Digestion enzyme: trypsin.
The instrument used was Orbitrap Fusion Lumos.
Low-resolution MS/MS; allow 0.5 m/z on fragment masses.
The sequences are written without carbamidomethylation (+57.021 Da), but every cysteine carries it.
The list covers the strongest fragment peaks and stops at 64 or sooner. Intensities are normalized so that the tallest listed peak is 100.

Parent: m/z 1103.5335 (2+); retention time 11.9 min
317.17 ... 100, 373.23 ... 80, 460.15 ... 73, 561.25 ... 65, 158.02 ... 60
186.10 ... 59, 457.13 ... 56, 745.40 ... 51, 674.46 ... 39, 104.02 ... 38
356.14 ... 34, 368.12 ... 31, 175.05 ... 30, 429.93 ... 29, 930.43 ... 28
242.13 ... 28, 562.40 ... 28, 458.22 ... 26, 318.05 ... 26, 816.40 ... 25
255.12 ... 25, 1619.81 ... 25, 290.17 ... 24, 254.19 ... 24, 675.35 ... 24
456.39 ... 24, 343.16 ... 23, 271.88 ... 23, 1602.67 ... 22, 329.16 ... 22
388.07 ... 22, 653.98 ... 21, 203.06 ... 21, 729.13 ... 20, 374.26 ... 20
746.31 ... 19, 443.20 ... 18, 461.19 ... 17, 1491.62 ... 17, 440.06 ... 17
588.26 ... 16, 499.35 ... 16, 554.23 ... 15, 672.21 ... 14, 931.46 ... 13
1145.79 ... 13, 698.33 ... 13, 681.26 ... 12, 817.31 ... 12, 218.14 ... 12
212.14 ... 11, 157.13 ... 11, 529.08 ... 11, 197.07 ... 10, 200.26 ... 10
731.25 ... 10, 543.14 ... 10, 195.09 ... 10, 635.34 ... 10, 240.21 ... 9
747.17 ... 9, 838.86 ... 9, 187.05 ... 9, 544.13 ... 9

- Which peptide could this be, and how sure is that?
  NAMASLQGCETLNAALTSPTR
Assignment confidence: 0.99

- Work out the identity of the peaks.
  immonium M 104.02, y1-H2O 157.13, a2 158.02, y1 175.05, b2 186.10, b3 317.17, y3-NH3 356.14, y3 373.23, y3 M+1 374.26, b4 388.07, y4-NH3 443.20, b5-H2O 457.13, y4 460.15, y4 M+1 461.19, y5 561.25, y5 M+1 562.40, b6 588.26, y6 674.46, b7-H2O 698.33, y7 745.40, y7 M+1 746.31, y8 816.40, y8 M+1 817.31, y9 930.43, y9 M+1 931.46

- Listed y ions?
  y1, y3, y4, y5, y6, y7, y8 and y9.

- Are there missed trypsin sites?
  No site was missed.